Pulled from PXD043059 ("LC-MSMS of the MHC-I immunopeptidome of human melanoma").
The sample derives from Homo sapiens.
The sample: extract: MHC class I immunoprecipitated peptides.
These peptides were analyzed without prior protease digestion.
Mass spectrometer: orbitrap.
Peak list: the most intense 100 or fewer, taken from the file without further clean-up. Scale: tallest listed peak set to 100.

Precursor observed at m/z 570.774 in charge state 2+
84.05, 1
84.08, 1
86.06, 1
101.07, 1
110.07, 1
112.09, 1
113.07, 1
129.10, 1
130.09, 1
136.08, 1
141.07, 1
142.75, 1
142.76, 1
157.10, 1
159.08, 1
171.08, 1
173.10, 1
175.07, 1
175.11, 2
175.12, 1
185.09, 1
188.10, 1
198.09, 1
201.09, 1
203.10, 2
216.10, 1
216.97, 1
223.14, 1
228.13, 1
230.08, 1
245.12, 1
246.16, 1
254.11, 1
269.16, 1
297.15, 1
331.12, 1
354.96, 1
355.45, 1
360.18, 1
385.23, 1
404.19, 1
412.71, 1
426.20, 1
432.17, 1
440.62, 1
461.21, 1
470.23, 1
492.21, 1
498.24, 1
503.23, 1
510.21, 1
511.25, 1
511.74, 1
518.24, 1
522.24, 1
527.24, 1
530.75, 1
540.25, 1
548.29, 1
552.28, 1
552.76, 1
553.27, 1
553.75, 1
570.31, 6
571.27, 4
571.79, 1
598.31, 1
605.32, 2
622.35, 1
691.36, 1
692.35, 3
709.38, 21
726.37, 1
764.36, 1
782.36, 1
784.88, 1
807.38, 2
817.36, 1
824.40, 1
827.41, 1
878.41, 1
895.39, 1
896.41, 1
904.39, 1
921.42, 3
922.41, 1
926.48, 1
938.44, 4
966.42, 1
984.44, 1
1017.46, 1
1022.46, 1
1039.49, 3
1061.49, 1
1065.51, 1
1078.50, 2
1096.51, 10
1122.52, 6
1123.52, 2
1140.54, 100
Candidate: TTNDSGYRAR
Reliability: strong
Close rivals: none in contention
Chemical formula: C45H73N17O18
Monoisotopic mass: 1139.5319 Da
Share of listed intensity explained: 75%
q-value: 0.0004
Organism: Homo sapiens
Precursor neutral mass: 1139.533 Da
Stretches of unproven order: G6-R8
Fragment ions: 1140.54 = precursor, 709.38 = y6, 938.44 = y8, 1039.49 = y9, 921.42 = y8-NH3, 692.35 = y6-NH3, 807.38 = y7-NH3, 203.10 = b2, 175.11 = a2, 605.32 = y5-NH3, 175.12 = y1, 966.42 = b9, 691.36 = y6-H2O, 548.29 = y4-NH3, 185.09 = b2-H2O, 112.09 = R-NH3 immonium, 246.16 = y2, 895.39 = b8, 461.21 = y8-NH3^2+, 412.71 = y7^2+, 622.35 = y5, 432.17 = b4, 385.23 = y3-NH3, 511.74 = y9-NH3^2+, 1022.46 = y9-NH3, 824.40 = y7, 404.19 = y7-NH3^2+, 331.12 = internal-TND, 136.08 = Y immonium, 511.25 = y9-H2O^2+